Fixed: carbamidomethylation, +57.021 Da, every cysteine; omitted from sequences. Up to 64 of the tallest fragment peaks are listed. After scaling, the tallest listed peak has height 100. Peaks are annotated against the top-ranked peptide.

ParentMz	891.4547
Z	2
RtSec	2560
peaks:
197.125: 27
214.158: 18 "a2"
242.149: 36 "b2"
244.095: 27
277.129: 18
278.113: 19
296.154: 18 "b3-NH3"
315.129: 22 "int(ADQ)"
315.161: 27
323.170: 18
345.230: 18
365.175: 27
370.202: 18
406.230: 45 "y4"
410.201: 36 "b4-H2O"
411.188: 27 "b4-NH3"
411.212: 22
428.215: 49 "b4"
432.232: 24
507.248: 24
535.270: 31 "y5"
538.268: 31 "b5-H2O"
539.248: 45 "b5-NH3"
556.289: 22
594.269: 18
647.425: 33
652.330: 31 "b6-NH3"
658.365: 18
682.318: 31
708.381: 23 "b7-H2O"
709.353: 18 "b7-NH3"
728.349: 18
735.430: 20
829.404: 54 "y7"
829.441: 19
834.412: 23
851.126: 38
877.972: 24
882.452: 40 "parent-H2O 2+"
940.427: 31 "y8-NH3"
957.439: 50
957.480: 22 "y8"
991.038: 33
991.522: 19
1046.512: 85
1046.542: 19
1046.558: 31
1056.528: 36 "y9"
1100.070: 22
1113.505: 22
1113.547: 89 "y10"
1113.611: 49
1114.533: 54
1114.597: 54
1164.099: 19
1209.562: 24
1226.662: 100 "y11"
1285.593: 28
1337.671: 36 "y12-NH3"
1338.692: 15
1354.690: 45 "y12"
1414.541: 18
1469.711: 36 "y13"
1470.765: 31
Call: QLADQLGVQFFETSAK - secure
Mods: none
Elemental formula: C80H124N20O26
Precursor error: -2.6 ppm
Share of listed intensity explained: 45%
Measured neutral mass: 1780.895 Da
Order taken from the database: Q1-L2, T13-K16

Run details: Venom sacs from female wasps homogenised in ammonium bicarbonate, acetone-precipitated, reduced and alkylated, separated by SDS-PAGE, in-gel trypsin digestion; nanoLC (Eksigent ultra2D) on a TripleTOF 5600 with Nanospray III source. Sample conditions: organism: Vespa mandarinia; material: venom sac (female wasp); extract: acetone-precipitated protein, SDS-PAGE in-gel tryptic digest. Digestion protease: trypsin. Data were collected on TripleTOF 5600+.